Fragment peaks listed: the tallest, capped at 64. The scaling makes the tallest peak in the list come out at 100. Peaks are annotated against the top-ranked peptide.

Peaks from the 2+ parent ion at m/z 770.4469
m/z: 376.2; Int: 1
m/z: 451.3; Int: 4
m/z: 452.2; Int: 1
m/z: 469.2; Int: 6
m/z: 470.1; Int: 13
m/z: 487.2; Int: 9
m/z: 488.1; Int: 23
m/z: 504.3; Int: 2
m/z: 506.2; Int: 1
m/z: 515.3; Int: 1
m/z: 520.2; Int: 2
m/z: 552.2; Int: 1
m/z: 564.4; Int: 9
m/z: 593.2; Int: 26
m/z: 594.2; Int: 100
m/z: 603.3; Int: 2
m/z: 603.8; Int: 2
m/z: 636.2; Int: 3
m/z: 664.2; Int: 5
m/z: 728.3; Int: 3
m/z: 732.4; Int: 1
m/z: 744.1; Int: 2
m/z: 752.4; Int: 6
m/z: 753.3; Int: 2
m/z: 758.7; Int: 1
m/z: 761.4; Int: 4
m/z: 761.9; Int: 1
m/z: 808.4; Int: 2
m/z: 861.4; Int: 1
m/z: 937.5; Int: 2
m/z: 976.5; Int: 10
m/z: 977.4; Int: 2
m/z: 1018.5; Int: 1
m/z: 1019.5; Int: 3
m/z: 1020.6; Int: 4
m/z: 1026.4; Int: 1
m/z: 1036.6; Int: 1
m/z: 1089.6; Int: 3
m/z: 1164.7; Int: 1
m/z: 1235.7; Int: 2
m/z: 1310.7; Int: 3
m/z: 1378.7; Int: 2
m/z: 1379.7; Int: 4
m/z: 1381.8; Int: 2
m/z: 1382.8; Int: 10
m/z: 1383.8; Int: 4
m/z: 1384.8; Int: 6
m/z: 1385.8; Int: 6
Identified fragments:
451.3,y1+ +K(+304.21)
564.4,y2+ +L
808.4,y4+ +ED
937.5,y5+ +E
469.2,y5++
504.3,b2+ +(+304.21)-AQ
861.4,b5+ +VEE
976.5,b6+ +D
1089.6,b7+ +L
1019.5,y6-NH3+
487.2,b2-NH3+
761.4,parent-H2O++
452.2,y1+ isotope
977.4,b6+ isotope
ID: (+304.21)-AQVEEDLK(+304.21)
Assignment confidence: 99%
Theoretical neutral mass: 1538.8801 Da | Mass error: -0.6 ppm | Backbone bonds with an ion: 6 of 7 | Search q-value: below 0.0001 | Organism: Streptomyces formicae | Precursor neutral mass: 1538.879 Da | Order not shown by the fragments: A1-Q2

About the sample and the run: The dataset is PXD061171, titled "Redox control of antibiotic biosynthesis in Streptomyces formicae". The sample under study is from Streptomyces formicae. Conditions of this sample: material: whole-cell biomass; medium: SFM agar; time: 5 days growth. Proteins were proteolysed with trypsin. Acquisition: CID on Orbitrap Eclipse. MS2 resolution: low (0.5 m/z tolerance).